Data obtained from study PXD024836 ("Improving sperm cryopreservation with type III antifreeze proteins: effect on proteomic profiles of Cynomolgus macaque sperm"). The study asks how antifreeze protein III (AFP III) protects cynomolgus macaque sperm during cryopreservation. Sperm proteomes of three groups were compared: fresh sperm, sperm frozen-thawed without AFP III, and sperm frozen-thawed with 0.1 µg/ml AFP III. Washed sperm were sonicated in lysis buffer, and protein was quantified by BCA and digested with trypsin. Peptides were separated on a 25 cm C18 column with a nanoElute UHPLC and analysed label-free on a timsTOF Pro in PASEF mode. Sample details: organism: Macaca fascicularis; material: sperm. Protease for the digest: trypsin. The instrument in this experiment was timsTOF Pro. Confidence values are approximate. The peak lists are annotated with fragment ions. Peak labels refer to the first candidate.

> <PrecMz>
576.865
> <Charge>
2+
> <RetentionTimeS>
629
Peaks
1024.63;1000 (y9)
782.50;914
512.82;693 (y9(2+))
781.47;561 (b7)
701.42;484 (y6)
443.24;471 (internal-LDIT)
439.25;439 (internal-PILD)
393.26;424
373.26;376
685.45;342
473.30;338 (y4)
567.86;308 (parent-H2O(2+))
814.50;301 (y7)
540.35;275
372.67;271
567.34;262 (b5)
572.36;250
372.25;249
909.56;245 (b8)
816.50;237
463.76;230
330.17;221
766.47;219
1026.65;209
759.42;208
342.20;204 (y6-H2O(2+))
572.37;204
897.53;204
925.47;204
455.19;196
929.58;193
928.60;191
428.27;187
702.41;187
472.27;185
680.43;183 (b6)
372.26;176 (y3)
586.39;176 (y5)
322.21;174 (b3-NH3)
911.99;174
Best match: KPILDITKPK
Conf.: fair, 65%
Not ruled out: KPIIDITKPK (speculative, 35%)
The I/L forms fit the peaks equally well.
Neutral mass: 1151.715 Da